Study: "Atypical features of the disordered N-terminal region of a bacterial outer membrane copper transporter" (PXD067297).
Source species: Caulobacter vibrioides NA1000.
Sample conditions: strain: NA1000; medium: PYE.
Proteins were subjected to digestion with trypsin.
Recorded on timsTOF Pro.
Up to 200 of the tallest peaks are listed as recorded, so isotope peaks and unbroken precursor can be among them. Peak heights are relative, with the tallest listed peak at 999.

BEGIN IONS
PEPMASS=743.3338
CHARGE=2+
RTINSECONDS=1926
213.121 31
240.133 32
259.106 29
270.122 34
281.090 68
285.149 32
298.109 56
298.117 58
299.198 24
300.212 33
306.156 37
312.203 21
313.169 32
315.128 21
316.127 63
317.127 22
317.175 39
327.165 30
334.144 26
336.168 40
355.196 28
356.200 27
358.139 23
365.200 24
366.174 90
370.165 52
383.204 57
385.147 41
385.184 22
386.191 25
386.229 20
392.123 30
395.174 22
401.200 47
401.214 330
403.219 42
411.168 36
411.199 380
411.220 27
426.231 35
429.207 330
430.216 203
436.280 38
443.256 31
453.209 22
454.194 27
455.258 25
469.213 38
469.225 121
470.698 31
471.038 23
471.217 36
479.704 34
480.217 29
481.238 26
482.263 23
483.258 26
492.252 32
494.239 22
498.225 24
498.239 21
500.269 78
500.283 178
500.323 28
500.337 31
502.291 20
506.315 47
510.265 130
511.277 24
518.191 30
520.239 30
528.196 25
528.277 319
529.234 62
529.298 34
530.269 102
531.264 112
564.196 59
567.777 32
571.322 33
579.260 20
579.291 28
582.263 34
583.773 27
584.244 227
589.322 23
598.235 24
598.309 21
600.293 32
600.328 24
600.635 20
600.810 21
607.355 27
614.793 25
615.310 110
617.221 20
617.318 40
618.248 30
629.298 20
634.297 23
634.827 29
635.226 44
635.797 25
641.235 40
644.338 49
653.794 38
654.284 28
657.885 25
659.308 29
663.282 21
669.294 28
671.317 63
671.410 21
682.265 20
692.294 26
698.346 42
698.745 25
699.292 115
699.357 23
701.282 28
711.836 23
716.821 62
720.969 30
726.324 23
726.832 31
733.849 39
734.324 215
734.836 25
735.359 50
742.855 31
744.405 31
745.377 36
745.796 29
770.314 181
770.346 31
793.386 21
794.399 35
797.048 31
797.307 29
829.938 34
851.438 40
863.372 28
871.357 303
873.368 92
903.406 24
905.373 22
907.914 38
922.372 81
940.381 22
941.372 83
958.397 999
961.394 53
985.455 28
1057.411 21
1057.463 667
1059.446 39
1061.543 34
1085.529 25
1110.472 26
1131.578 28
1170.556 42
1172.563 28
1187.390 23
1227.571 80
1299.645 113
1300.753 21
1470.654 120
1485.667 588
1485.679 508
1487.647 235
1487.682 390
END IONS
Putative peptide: SGGGGLVSTADDYMR
P(correct): 0.99
PTMs: none | Precursor error: -2.4 ppm | Bonds covered: 10 of 14 | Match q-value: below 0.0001 | Protein: Beta-lactamase family protein (CCNA_03294, A0A0H3CB89) | Residues: 267-281 | Taxon: Caulobacter vibrioides | Order taken from the database: S1-G2, A10-D11, M14-R15
Peak identities: y2 (306.156); y3 (469.225); y4 (584.244); y6 (770.314); y7 (871.357); y8 (958.397); y8^2+ (479.704); y9 (1057.463); y9^2+ (529.234); y10 (1170.556); y11 (1227.571); y13^2+ (671.317); b4 (259.106); b5 (316.127); b6 (429.207); b7 (528.277); b8 (615.310); y5-NH3 (682.265); y8-H2O (940.381); y8-NH3 (941.372); y8-H2O^2+ (470.698); y9-H2O^2+ (520.239); y12-NH3^2+ (634.297); b5-H2O (298.117); b6-H2O (411.199); b7-H2O (510.265); b9-H2O (698.346); a6 (401.214); a7 (500.283); prec-H2O^2+ (734.324); prec-NH3^2+ (734.836); prec (1485.667); b5 isotope (317.127)